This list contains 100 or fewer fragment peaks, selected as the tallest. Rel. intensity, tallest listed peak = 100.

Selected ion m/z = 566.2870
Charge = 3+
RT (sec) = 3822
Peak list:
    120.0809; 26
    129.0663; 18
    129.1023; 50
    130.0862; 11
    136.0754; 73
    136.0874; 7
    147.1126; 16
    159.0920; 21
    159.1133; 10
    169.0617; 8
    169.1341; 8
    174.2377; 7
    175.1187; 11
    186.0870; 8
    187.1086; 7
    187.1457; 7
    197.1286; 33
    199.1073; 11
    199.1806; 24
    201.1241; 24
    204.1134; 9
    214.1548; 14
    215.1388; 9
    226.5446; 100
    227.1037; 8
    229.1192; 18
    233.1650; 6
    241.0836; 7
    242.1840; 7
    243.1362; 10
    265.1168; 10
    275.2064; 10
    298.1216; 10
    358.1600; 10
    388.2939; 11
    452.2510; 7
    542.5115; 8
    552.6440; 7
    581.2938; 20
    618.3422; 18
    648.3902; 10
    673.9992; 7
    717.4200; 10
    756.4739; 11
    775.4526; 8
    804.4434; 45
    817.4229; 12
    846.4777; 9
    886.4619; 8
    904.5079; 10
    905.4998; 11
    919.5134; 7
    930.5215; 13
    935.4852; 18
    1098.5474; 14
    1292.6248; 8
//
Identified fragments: y1 = 147.11; y2 = 275.21; y3 = 388.29; y5 = 618.34; y6 = 717.42; y7 = 804.44; y8 = 935.49; y9 = 1098.55; y1-H2O = 129.10; y1-NH3 = 130.09; b4-H2O = 452.25; b5-H2O = 581.29; a2 = 214.15; DLE internal = 358.16; Imm-Y = 136.08
Potential peptides:
- QIDLEYMSVDDLKK (0.99)
Molecular formula: C74H121N17O26S
Calculated mass: 1695.8389 Da
Matched intensity: 37%
Measured neutral mass: 1695.839 Da
Stretches of unproven order: Q1-E5

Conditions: The specimen is from Fomitopsis pinicola. Enzyme used for proteolysis: trypsin. MS/MS acquired on Orbitrap Exploris 480.